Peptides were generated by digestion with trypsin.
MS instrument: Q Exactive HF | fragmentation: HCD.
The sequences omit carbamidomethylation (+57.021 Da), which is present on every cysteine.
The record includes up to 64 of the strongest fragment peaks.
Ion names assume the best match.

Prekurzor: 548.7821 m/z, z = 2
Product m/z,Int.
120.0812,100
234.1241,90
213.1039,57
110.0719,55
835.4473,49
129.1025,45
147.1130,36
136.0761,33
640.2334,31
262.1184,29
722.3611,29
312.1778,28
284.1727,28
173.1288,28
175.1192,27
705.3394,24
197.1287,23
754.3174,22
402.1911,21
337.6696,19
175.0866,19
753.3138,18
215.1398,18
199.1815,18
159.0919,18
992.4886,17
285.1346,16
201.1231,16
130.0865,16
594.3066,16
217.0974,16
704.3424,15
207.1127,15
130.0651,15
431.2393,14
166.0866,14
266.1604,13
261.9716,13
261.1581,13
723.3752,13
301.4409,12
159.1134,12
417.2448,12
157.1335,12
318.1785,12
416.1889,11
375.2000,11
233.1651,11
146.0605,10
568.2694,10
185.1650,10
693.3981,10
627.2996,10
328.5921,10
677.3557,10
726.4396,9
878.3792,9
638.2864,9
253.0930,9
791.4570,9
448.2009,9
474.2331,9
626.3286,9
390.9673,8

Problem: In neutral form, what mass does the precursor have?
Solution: By the relation M = (m/z − 1.00728) × 2, M is 1095.550 Da.

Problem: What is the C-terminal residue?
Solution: Residue: lysine (K).

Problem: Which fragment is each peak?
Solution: H immonium (110.0719); F immonium (120.0812); y1-H2O (129.1025); y1-NH3 (130.0865); Y immonium (136.0761); y1 (147.1130); a2 (234.1241); b2 (262.1184); y2-H2O (266.1604); y2 (284.1727); b3 (375.2000); y3 (431.2393); internal YFH (448.2009); y4 (594.3066); y5-NH3 (705.3394); y5 (722.3611); y6 (835.4473)

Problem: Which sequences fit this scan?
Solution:
1. NFLQYFHK (prob. 99%)
Probably co-isolated: DHADSNIVIM(ox)LVGNK, 3+, precursor 547.95. Ions: b2 (253.0930); y2 (261.1581); y3 (318.1785); y4 (417.2448); b6 (640.2334); b7 (753.3138)